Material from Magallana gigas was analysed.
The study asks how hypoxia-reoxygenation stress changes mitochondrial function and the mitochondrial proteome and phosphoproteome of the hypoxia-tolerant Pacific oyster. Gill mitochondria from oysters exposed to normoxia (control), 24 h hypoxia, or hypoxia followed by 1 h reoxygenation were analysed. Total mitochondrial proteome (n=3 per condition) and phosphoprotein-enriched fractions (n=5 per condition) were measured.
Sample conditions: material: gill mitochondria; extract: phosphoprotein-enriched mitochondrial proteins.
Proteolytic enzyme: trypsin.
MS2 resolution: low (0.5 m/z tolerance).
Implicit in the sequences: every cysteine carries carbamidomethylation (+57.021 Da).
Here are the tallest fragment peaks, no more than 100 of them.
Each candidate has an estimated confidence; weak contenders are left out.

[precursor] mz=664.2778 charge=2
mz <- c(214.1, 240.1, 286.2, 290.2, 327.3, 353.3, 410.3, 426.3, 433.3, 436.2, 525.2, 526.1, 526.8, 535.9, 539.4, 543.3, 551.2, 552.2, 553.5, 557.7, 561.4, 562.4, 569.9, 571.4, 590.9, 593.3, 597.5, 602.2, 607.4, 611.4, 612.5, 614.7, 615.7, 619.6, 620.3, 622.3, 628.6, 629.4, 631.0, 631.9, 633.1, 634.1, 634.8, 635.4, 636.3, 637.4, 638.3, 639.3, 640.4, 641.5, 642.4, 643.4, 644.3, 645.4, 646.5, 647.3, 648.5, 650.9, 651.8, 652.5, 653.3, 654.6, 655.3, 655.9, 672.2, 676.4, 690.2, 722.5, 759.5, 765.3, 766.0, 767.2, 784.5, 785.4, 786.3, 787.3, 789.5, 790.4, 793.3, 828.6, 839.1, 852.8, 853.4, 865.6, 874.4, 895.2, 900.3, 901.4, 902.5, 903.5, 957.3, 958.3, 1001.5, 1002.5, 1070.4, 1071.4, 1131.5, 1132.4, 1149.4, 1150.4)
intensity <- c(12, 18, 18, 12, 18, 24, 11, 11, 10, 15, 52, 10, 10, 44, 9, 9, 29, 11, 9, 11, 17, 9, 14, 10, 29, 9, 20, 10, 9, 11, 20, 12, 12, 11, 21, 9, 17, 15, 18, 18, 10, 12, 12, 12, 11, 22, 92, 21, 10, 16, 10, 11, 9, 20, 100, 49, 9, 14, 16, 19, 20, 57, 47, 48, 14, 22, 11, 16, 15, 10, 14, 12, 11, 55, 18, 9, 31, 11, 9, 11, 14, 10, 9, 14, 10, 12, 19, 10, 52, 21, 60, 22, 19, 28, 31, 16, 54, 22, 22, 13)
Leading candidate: EQLGDFSDKEC
Confidence: almost certain, 99%
Modifications: only the fixed ones | Elemental formula: C54H82N14O23S | Precursor error: +0.9 ppm | Explained intensity: 37% | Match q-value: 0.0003 | Measured neutral mass: 1326.541 Da
What each peak is:
b2-H2O: 240.1
b3-H2O: 353.3
b4-H2O: 410.3
y3: 436.2
b5-H2O: 525.2
b5-H2O 13C: 526.1
y9++: 535.9
b5: 543.3
y4: 551.2
y4 13C: 552.2
y5: 638.3
y5 13C: 639.3
prec-H2O++: 655.3
b6: 690.2
y6: 785.4
y6 13C: 786.3
y7: 900.3
y7 13C: 901.4
y8: 957.3
y8 13C: 958.3
b9-H2O: 1002.5
y9: 1070.4
y9 13C: 1071.4
b10-H2O: 1131.5
b10: 1149.4
b10 13C: 1150.4